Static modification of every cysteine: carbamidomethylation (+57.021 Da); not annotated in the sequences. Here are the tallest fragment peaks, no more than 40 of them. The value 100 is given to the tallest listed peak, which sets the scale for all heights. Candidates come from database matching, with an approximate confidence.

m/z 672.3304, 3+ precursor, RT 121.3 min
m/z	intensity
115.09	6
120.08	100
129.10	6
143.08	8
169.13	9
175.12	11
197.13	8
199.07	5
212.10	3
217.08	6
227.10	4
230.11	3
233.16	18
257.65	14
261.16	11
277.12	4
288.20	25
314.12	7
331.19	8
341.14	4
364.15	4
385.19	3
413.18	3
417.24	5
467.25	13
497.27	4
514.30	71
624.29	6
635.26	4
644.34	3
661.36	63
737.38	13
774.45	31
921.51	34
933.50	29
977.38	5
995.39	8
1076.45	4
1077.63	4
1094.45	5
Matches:
1. AASEFESSEGVFLFPELR (secure)
Modifications: none
Molecular formula: C92H135N21O30
Theoretical neutral mass: 2013.9684 Da
Precursor mass error: +0.5 ppm
Bond coverage: 11 of 17
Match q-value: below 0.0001
From protein: Calsyntenin-1 (CLSTN1, O94985)
Location: 666-683
Observed mass: 2013.969 Da
Order taken from the database: E4-E6, S7-G10
Ions assigned:
175.12	y1
288.20	y2
417.24	y3
514.30	y4
257.65	y4(2+)
661.36	y5
331.19	y5(2+)
774.45	y6
921.51	y7
143.08	b2
230.11	b3
635.26	b6
995.39	b10
1094.45	b11
497.27	y4-NH3
212.10	b3-H2O
341.14	b4-H2O
977.38	b10-H2O
1076.45	b11-H2O
115.09	a2
199.07	int(SE-H2O)
217.08	int(SE)
227.10	int(PE)
233.16	int(FL-CO)
261.16	int(FL)
277.12	int(EF)
364.15	int(SEF)
120.08	imm(F)

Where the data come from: Sample organism: Homo sapiens. Sample conditions: strain: LN308 glioblastoma cell line; material: conditioned medium (secretome); medium: serum-free DMEM; extract: ethanol-precipitated proteins, tryptic digest. The enzyme used for digestion was trypsin. Setup: Q Exactive, HCD.